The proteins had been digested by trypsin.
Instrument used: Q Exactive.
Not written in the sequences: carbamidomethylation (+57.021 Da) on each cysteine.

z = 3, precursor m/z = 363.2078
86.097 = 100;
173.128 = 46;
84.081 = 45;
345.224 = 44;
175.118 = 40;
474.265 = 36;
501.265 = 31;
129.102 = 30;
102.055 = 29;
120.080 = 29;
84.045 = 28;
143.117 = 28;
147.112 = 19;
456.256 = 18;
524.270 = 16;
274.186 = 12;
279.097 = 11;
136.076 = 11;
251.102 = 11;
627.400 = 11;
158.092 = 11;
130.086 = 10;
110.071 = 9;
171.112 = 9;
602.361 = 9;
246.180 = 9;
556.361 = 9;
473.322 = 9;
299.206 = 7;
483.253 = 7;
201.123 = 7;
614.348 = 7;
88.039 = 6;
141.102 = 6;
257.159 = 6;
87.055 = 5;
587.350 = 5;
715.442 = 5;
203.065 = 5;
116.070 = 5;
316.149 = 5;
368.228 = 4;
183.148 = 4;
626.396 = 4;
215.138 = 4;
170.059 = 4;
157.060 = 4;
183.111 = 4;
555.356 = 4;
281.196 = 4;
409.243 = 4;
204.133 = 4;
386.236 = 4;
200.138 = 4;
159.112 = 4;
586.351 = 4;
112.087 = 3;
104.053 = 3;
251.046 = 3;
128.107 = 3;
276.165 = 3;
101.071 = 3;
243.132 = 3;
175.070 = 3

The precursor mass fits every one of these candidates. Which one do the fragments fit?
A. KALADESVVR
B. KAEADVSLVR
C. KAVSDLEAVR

Result: C, KAVSDLEAVR. Matched b and y ions by option: 3 for A, 3 for B and 10 for C.

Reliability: almost certain, 99%
Peak assignments:
- y1, 175.118
- y2, 274.186
- y3, 345.224
- y4, 474.265
- y5, 587.350
- b2, 200.138
- b3, 299.206
- b4, 386.236
- b5, 501.265
- b6, 614.348
- y1-NH3, 158.092
- y2-NH3, 257.159
- y4-H2O, 456.256
- b2-NH3, 183.111
- b3-H2O, 281.196
- b3-H2O²⁺, 141.102
- b4-H2O, 368.228
- b5-H2O, 483.253
- a6, 586.351
- AV-CO internal, 143.117
- AV internal, 171.112
- SD-CO internal, 175.070
- SD internal, 203.065
- LE-CO internal, 215.138
- LE internal, 243.132
- SDL internal, 316.149
- E-H2O immonium, 84.045
- K-NH3 immonium, 84.081
- L/I immonium, 86.097
- D immonium, 88.039
- E immonium, 102.055
- R-NH3 immonium, 112.087